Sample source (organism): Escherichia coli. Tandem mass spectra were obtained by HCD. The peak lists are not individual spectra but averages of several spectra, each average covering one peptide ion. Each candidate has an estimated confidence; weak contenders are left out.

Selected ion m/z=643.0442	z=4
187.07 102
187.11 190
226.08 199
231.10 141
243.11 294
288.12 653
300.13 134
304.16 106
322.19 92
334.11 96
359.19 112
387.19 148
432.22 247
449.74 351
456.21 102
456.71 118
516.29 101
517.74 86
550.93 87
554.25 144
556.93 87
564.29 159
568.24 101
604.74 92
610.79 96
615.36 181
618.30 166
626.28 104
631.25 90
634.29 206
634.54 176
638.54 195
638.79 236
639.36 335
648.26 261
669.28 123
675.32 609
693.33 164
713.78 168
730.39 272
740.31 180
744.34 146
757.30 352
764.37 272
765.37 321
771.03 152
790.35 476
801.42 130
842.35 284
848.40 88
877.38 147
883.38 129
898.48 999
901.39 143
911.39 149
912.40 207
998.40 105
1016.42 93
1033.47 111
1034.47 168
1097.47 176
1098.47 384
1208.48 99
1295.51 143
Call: EELEREN[+0.9840]N[+0.9840]HLKEQQN[+0.9840]GWQER, 90%
Modified residues: deamidation on N7, deamidation on N8 and deamidation on N15; Calculated mass: 2568.1477 Da; Explained intensity: 24%; From protein: Cell division protein ZapB (zapB, P0AF36); Taxon: Escherichia coli; Order not shown by the fragments: L3-N7, H9-Q14, E19-R20
Assignments: y2 +ER (304.16), y3 +Q (432.22), y4 +W (618.30), y5 +G (675.32), y6 +N[+0.9840] (790.35), y13+++ (556.93), y18+++ (771.03), y19++++ +E (610.79), b7 (901.39), b8 +N[+0.9840] (1016.42), b7-H2O (883.38), b8-H2O (998.40), b9-H2O++ (568.24), a2 (231.10), prec-H2O++++ (638.54), prec-NH3++++ (638.79)